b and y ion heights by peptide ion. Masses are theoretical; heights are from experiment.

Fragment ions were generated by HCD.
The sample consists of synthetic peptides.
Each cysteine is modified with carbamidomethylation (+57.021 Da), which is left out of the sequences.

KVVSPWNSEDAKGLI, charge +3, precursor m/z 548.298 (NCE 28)
	132.102, 798 [y1]
	228.171, 149 [b2]
	245.186, 65 [y2]
	302.207, 27 [y3]
	308.687, 13 [y6^2]
	327.239, 815 [b3]
	349.205, 281 [b6^2]
	373.208, 25 [y7^2]
	406.227, 129 [b7^2]
	414.271, 682 [b4]
	416.724, 134 [y8^2]
	430.302, 267 [y4]
	449.743, 246 [b8^2]
	473.746, 63 [y9^2]
	501.340, 354 [y5]
	511.324, 679 [b5]
	566.785, 15 [y10^2]
	607.296, 96 [b11^2]
	615.312, 188 [y11^2]
	616.366, 999 [y6]
	658.828, 114 [y12^2]
	671.344, 27 [b12^2]
	697.403, 607 [b6]
	699.854, 220 [b13^2]
	745.409, 429 [y7]
	756.396, 178 [b14^2]
	811.446, 262 [b7]
	832.441, 561 [y8]
	898.478, 71 [b8]
	946.484, 247 [y9]
	1027.521, 9 [b9]
	1132.563, 19 [y10]
	1142.548, 13 [b10]
	1213.585, 34 [b11]

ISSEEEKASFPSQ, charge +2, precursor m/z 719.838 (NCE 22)
	147.076, 134 [y1]
	201.123, 67 [b2]
	234.108, 37 [y2]
	288.155, 6 [b3]
	331.161, 999 [y3]
	417.198, 28 [b4]
	478.230, 166 [y4]
	511.743, 3 [y9^2]
	546.241, 30 [b5]
	554.761, 4 [b10^2]
	565.262, 33 [y5]
	576.264, 5 [y10^2]
	603.288, 35 [b11^2]
	619.780, 59 [y11^2]
	636.299, 35 [y6]
	646.804, 35 [b12^2]
	663.296, 30 [y12^2]
	675.283, 36 [b6]
	764.394, 46 [y7]
	803.378, 33 [b7]
	874.415, 51 [b8]
	893.436, 50 [y8]
	961.447, 129 [b9]
	1022.479, 51 [y9]
	1108.516, 449 [b10]
	1151.521, 21 [y10]
	1205.568, 9 [b11]
	1238.554, 59 [y11]
	1292.600, 69 [b12]
	1325.586, 24 [y12]

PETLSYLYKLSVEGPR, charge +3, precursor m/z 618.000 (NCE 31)
	175.119, 196 [y1]
	227.103, 556 [b2]
	328.150, 221 [b3]
	329.193, 343 [y3]
	379.214, 114 [y7^2]
	443.261, 268 [y8^2]
	458.236, 113 [y4]
	524.793, 155 [y9^2]
	557.304, 269 [y5]
	644.336, 798 [y6]
	648.348, 108 [b11^2]
	662.867, 176 [y11^2]
	691.330, 160 [b6]
	706.383, 587 [y12^2]
	757.420, 896 [y7]
	762.925, 209 [y13^2]
	804.414, 228 [b7]
	813.448, 999 [y14^2]
	877.970, 615 [y15^2]
	885.515, 220 [y8]
	967.477, 141 [b8]
	1048.579, 318 [y9]
	1161.663, 143 [y10]

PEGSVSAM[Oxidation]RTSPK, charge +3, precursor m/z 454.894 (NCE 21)
	147.113, 14 [y1]
	227.103, 227 [b2]
	244.166, 46 [y2]
	331.198, 11 [y3]
	447.229, 31 [y8^2]
	470.225, 14 [b5]
	496.763, 40 [y9^2]
	540.279, 35 [y10^2]
	560.259, 98 [b11^2]
	568.790, 999 [y11^2]
	633.311, 621 [y12^2]
	806.419, 11 [y7]

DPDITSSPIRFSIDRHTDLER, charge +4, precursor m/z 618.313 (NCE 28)
	175.119, 17 [y1]
	213.087, 95 [b2]
	328.114, 304 [b3]
	417.246, 22 [y3]
	441.198, 82 [b4]
	463.744, 25 [y7^2]
	515.602, 3 [y12^3]
	532.273, 4 [y4]
	542.246, 27 [b5]
	585.648, 35 [y14^3]
	613.311, 7 [b16^3]
	614.659, 68 [y15^3]
	643.669, 258 [y16^3]
	646.994, 4 [b17^3]
	677.352, 999 [y17^3]
	694.849, 4 [y11^2]
	715.047, 213 [y18^3]
	715.370, 237 [b13^2]
	753.389, 351 [y19^3]
	770.379, 5 [y6]
	785.740, 9 [y20^3]

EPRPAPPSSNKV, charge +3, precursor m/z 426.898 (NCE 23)
	118.086, 15 [y1]
	227.103, 5 [b2]
	246.181, 31 [y2]
	267.648, 23 [y5^2]
	276.150, 22 [b5^2]
	316.174, 107 [y6^2]
	324.677, 72 [b6^2]
	360.224, 21 [y3]
	364.701, 383 [y7^2]
	373.203, 7 [b7^2]
	383.204, 10 [b3]
	400.219, 3 [y8^2]
	447.256, 91 [y4]
	460.235, 3 [b9^2]
	480.257, 4 [b4]
	517.257, 12 [b10^2]
	526.796, 10 [y10^2]
	534.288, 768 [y5]
	551.294, 603 [b5]
	575.322, 17 [y11^2]
	581.304, 8 [b11^2]
	631.341, 999 [y6]
	648.346, 13 [b6]
	728.394, 52 [y7]

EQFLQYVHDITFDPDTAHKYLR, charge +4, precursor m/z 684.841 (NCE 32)
	175.119, 209 [y1]
	258.108, 134 [b2]
	358.714, 89 [y5^2]
	444.756, 187 [y7^2]
	451.266, 97 [y3]
	550.796, 999 [y9^2]
	579.361, 141 [y4]
	610.304, 241 [y15^3]
	637.314, 53 [b10^2]
	643.327, 74 [y16^3]
	681.844, 88 [y11^2]
	697.681, 113 [y17^3]
	716.420, 168 [y5]
	732.367, 211 [y12^2]
	740.367, 128 [y18^3]
	778.062, 133 [y19^3]
	787.457, 73 [y6]
	788.910, 103 [y13^2]
	809.383, 47 [b6]
	846.423, 205 [y14^2]
	888.505, 68 [y7]
	914.952, 273 [y15^2]
	964.487, 55 [y16^2]
	1003.532, 59 [y8]
	1100.585, 286 [y9]
	1215.612, 61 [y10]
	1362.680, 51 [y11]